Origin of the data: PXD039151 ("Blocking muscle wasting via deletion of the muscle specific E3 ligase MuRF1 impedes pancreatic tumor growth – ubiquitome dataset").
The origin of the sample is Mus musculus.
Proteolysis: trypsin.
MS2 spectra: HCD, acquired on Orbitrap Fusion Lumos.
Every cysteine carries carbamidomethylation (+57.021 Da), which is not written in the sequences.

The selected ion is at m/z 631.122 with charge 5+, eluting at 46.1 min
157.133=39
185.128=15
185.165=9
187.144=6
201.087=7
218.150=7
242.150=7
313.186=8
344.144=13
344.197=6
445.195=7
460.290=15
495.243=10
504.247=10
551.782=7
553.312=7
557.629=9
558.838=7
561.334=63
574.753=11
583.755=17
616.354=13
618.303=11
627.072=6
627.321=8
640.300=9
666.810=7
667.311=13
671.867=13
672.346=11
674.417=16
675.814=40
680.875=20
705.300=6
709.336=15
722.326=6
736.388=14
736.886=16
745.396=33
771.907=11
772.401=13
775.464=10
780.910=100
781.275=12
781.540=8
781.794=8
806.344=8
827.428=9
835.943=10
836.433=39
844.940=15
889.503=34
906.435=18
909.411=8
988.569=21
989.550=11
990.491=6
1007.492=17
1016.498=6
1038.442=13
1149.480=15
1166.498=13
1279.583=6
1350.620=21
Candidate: ALQEAHQQTLDDLQAEEDKVNTLTK[+114.0429]AK (60%); else ALQEAHQQTLDDLQAEEDKVNTLTKAK[+114.0429] (40%)
The site of the modification is ambiguous.
Precursor neutral mass: 3150.574 Da
Fragment assignments (first sequence):
157.133=39 (a2)
185.128=15 (b2)
185.165=9 (none)
187.144=6 (none)
201.087=7 (EA internal)
218.150=7 (y2)
242.150=7 (LQ internal)
313.186=8 (b3)
344.144=13 (LDD internal)
344.197=6 (none)
445.195=7 (TLDD internal)
460.290=15 (y3)
495.243=10 (b9-H2O++)
504.247=10 (b9++)
551.782=7 (b10-H2O++)
553.312=7 (none)
557.629=9 (none)
558.838=7 (y9++)
561.334=63 (y4)
574.753=11 (none)
583.755=17 (none)
616.354=13 (y10++)
618.303=11 (b11++)
627.072=6 (none)
627.321=8 (none)
640.300=9 (none)
666.810=7 (b12-H2O++)
667.311=13 (b12-NH3++)
671.867=13 (y11-H2O++)
672.346=11 (none)
674.417=16 (y5)
675.814=40 (b12++)
680.875=20 (y11++)
705.300=6 (none)
709.336=15 (none)
722.326=6 (none)
736.388=14 (y12-H2O++)
736.886=16 (y12-NH3++)
745.396=33 (y12++)
771.907=11 (y13-H2O++)
772.401=13 (y13-NH3++)
775.464=10 (y6)
780.910=100 (y13++)
781.275=12 (none)
781.540=8 (none)
781.794=8 (none)
806.344=8 (none)
827.428=9 (none)
835.943=10 (y14-H2O++)
836.433=39 (y14-NH3++)
844.940=15 (y14++)
889.503=34 (y7)
906.435=18 (b8)
909.411=8 (none)
988.569=21 (y8)
989.550=11 (none)
990.491=6 (none)
1007.492=17 (b9)
1016.498=6 (y17++)
1038.442=13 (none)
1149.480=15 (none)
1166.498=13 (none)
1279.583=6 (none)
1350.620=21 (b12)